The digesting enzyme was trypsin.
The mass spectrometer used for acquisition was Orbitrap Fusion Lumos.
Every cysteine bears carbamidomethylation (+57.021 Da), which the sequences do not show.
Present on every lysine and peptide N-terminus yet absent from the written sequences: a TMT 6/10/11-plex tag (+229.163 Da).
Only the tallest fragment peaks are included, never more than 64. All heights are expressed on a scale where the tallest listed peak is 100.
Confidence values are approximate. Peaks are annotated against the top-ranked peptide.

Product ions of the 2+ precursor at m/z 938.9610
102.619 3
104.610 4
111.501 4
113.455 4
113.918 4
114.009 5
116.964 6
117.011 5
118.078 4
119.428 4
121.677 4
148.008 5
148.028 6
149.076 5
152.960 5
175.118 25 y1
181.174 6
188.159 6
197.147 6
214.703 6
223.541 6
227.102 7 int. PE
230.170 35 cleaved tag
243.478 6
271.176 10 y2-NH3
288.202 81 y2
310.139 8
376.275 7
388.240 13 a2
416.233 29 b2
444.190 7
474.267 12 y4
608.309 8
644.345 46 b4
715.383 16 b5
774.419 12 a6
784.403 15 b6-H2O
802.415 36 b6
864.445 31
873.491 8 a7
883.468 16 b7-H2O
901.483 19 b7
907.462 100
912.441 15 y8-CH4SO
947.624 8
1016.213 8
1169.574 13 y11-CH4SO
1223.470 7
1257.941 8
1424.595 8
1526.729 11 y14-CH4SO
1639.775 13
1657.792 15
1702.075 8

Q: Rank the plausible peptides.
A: GEIDASVPEM(ox)EADLR (confidence 0.99)

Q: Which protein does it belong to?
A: AHNAK nucleoprotein (Ahnak, E9Q616), residues 1909 to 1923.